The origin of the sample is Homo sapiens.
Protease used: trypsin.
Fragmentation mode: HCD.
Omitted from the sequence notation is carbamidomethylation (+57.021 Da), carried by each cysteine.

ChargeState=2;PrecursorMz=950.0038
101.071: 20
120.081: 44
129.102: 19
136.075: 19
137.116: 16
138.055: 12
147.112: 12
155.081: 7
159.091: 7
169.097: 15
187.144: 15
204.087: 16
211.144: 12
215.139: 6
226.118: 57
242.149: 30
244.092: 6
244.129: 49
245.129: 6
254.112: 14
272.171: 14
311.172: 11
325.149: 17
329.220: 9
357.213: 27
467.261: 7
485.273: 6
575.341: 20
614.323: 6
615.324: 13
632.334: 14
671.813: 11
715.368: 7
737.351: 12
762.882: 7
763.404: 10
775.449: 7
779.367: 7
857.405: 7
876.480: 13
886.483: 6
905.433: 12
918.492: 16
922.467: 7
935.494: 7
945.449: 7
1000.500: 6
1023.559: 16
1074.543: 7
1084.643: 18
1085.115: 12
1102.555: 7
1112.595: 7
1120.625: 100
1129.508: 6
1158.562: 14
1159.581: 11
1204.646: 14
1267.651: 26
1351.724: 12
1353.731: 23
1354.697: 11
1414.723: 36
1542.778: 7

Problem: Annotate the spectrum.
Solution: imm. Q at 101.071, imm. F at 120.081, y_1-H2O+ at 129.102, y_1+ at 147.112, b_3-H2O+ at 226.118, int(LQ) at 242.149, b_3+ at 244.129, int(PF) at 245.129, a_4+ at 329.220, b_4+ at 357.213, b_5-H2O+ at 467.261, b_5+ at 485.273, y_5+ at 575.341, b_6-H2O+ at 614.323, b_6-NH3+ at 615.324, b_6+ at 632.334, y_13-H2O++ at 762.882, y_7+ at 775.449, b_7+ at 779.367, y_9+ at 1023.559, y_10+ at 1120.625, y_11+ at 1267.651, y_12+ at 1414.723, y_13+ at 1542.778

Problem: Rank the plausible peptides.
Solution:
1. GSVLQFM[Oxidation]PFTTVSELVK (99%)

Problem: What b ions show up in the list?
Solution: b3, b4, b5, b6 and b7.